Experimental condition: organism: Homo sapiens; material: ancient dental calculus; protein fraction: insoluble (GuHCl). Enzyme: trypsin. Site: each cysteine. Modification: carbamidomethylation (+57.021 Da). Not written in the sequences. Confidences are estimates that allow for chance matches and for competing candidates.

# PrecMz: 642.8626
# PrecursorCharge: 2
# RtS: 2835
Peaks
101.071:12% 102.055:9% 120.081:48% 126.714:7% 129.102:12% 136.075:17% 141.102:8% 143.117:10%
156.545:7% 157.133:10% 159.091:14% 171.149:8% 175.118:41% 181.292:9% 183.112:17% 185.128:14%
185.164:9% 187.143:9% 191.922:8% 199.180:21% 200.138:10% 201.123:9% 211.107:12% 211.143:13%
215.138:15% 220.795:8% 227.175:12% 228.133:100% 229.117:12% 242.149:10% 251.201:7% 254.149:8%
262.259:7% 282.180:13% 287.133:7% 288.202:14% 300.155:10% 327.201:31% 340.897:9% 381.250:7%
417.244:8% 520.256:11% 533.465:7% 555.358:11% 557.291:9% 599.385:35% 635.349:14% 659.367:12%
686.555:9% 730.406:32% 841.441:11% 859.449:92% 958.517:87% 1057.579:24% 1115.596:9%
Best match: LNVVEAIEEIR [99%]
PTMs: none | Formula: C56H97N15O19 | Monoisotopic mass: 1283.7085 Da | Share of listed intensity explained: 55% | Bonds covered: 8 of 10 | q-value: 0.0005 | Observed mass: 1283.711 Da | Order not shown by the fragments: L1-N2, I7-E8
Ions assigned:
b2+ 228.133
y7+ 859.449
y8+ 958.517
y1+ 175.118
y6+ 730.406
b3+ 327.201
y9+ 1057.579
y2+ 288.202
internal-AI 185.128
y5+ 659.367
internal-VE 229.117
b2-NH3+ 211.107
y7-H2O+ 841.441
a2+ 200.138
internal-VEA 300.155
internal-AI-CO 157.133
imm. E 102.055
internal-VE-CO 201.123
y3+ 417.244